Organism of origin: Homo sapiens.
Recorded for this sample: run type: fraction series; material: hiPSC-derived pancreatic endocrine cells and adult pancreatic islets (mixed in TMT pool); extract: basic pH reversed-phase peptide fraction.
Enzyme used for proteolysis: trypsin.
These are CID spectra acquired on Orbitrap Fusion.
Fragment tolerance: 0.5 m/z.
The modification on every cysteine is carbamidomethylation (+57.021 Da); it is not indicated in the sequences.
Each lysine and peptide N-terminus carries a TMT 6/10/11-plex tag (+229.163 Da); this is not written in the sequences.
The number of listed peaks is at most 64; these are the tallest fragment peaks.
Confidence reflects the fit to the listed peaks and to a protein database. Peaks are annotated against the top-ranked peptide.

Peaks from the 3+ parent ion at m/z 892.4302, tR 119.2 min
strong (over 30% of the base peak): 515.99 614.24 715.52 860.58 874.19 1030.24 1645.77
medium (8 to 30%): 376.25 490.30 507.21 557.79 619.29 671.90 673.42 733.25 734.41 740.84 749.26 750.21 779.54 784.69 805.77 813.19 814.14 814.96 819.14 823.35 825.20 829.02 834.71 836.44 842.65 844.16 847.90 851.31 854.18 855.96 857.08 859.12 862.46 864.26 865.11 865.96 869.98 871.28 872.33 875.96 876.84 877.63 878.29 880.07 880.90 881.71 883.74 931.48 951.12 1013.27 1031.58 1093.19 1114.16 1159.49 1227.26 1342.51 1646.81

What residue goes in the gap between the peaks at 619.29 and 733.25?
The two peaks differ by 113.96; this matches asparagine (N), residue mass 114.04.

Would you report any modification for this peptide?
No modifications to list.

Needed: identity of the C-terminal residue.
K, that is, lysine.

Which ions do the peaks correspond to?
376.25	y1
490.30	y2
619.29	y3
733.25	y4
1030.24	y7
515.99	y7++
1159.49	y8
951.12	b6
1114.16	b7
1227.26	b8
614.24	b8++
1342.51	b9
671.90	b9++
715.52	b10++
1645.77	b12
823.35	b12++
1093.19	b17++
844.16	y5-H2O
1013.27	y7-NH3
819.14	b5-NH3
814.14	b12-H2O++
734.41	y4 isotope
1646.81	b12 isotope

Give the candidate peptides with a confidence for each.
SENIYDYLDSSEPAENENK
Assignment confidence: 0.99
Also possible: nothing close